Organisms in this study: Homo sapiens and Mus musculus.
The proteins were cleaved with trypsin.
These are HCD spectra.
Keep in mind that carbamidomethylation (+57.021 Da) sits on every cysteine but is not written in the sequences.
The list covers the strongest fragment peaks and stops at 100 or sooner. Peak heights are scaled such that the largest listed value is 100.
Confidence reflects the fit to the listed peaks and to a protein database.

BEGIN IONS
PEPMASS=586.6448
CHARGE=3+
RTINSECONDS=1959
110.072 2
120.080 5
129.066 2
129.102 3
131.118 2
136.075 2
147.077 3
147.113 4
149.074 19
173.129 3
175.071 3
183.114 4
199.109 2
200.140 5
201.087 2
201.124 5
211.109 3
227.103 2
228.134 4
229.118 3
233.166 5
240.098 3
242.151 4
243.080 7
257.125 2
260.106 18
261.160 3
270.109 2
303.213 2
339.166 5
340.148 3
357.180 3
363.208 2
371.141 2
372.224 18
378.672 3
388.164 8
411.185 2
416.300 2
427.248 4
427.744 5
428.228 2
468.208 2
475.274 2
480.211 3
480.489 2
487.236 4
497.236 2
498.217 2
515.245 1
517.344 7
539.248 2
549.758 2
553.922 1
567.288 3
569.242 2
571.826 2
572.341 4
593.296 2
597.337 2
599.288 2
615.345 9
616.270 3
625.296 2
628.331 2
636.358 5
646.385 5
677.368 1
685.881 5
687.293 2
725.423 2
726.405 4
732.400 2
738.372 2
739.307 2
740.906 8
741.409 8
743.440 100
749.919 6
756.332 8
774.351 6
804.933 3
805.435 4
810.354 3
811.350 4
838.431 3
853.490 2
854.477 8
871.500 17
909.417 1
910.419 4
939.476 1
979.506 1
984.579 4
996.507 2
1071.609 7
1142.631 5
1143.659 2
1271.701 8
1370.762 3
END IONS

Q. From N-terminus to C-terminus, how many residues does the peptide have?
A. 15 amino acid residues.

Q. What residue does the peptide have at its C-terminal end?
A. The residue is lysine (K).

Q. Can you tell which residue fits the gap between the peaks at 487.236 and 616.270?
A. Delta = 129.034; match: glutamate (E) (residue mass 129.043).

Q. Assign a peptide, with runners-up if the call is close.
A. MQQVEASLQPETLRK (99%)

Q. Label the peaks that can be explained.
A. y1-H2O (129.102) | y1 (147.113) | int SL-CO (173.129) | int SL-H2O (183.114) | int PE-CO (199.109) | y3-NH3²⁺ (200.140) | int EA (201.087) | int SL (201.124) | int VE-H2O (211.109) | int PE (227.103) | int QV (228.134) | int VE (229.118) | int LQ (242.151) | b2-NH3 (243.080) | int QQ (257.125) | b2 (260.106) | y2 (303.213) | b3-NH3 (371.141) | y6²⁺ (372.224) | b3 (388.164) | y3 (416.300) | y7-H2O²⁺ (427.248) | y7-NH3²⁺ (427.744) | b4 (487.236) | y4 (517.344) | y10²⁺ (571.826) | int PETLR (597.337) | b5 (616.270) | y11²⁺ (636.358) | y5 (646.385) | y12-NH3²⁺ (677.368) | y12²⁺ (685.881) | y6-H2O (725.423) | y6-NH3 (726.405) | y13-H2O²⁺ (740.906) | y13-NH3²⁺ (741.409) | y6 (743.440) | y13²⁺ (749.919) | b7-H2O (756.332) | b7 (774.351) | y14-H2O²⁺ (804.933) | y14-NH3²⁺ (805.435) | y7-H2O (853.490) | y7-NH3 (854.477) | y7 (871.500) | y8 (984.579) | y9 (1071.609) | y10 (1142.631) | y11 (1271.701) | y12 (1370.762)

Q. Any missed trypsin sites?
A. Missed cleavage count: 1; located after R14.